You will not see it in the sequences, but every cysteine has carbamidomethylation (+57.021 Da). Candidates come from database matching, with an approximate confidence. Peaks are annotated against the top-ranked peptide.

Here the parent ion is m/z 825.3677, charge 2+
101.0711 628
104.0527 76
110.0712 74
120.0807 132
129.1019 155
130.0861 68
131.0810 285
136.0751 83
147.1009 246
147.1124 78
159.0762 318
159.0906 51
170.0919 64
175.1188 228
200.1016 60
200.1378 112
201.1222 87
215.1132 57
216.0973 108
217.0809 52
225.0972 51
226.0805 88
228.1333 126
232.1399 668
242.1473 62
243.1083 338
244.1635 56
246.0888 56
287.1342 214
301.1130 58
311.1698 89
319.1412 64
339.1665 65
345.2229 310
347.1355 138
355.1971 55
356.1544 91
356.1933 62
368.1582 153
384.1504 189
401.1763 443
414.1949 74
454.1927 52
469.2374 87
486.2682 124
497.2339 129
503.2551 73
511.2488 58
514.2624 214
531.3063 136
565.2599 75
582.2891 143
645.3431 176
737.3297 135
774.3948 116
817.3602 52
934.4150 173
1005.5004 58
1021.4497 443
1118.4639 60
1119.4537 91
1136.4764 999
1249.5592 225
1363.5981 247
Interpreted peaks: 175.12: y1, 232.14: y2, 345.22: y3, 531.31: y4, 645.34: y5, 774.39: y6, 934.42: y7, 1021.45: y8, 1136.48: y9, 1249.56: y10, 1363.60: y11, 159.08: b2, 287.13: b3, 401.18: b4, 514.26: b5, 215.11: y2-NH3, 1118.46: y9-H2O, 737.33: y12-H2O++, 384.15: b4-NH3, 497.23: b5-NH3, 131.08: a2, 486.27: a5, 200.10: int AQ, 200.14: int NI-CO, 228.13: int NI, 243.11: int QN, 356.19: int QNI, 101.07: imm Q, 159.09: imm W
Plausible peptides:
- SAQNIDSCENWLGR (secure, 99%)
Chemical formula: C67H104N22O25S
Calculated mass: 1648.7264 Da
Precursor error: -3.3 ppm
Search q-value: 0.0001

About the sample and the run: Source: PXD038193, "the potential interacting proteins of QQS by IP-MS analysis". Species sampled: Arabidopsis thaliana. Sample conditions: material: anthers; time: flower stage 12-15; genotype: QQS overexpression (35S:QQS-GFP); extract: anti-GFP immunoprecipitation. The protein sample was treated with trypsin for digestion. Instrument: LTQ (fragmentation by HCD).